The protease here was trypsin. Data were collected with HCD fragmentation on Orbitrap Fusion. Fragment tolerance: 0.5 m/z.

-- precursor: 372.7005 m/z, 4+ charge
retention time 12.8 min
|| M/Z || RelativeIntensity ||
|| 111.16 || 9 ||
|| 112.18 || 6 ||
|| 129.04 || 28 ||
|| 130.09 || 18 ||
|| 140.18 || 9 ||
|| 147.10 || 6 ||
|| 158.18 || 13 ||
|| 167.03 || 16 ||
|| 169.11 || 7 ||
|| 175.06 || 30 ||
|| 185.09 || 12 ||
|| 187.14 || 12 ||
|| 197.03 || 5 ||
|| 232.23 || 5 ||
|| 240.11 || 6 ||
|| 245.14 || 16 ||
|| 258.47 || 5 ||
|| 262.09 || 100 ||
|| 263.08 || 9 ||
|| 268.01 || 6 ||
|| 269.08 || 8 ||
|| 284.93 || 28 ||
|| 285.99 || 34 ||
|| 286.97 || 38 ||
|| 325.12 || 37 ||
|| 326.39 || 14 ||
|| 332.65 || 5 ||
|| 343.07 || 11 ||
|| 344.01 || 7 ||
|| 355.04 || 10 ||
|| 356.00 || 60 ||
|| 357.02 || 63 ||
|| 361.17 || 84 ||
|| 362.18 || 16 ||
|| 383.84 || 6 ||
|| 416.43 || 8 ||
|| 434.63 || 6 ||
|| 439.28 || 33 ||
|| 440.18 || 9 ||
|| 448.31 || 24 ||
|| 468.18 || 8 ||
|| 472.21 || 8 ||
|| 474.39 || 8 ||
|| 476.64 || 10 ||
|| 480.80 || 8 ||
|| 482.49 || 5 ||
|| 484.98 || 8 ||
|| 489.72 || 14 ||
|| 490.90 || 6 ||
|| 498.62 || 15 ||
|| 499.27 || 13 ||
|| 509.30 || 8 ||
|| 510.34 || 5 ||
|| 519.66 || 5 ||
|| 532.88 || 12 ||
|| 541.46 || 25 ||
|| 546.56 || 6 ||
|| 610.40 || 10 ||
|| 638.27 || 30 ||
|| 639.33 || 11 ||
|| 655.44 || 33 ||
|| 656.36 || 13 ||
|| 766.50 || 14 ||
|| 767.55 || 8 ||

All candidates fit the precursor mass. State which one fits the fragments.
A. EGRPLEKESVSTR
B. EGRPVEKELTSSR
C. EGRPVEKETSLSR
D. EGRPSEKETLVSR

Answer: D
The b and y ions that match come to 7 for A, 7 for B, 6 for C and 11 for D.

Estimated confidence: high, 99%
Identified fragments: y1 (175.06) | y2 (262.09) | y3 (361.17) | y4 (474.39) | b2 (187.14) | b3 (343.07) | y2-NH3 (245.14) | b2-H2O (169.11) | b3-H2O (325.12) | b5-H2O (509.30) | y3 iso1 (362.18)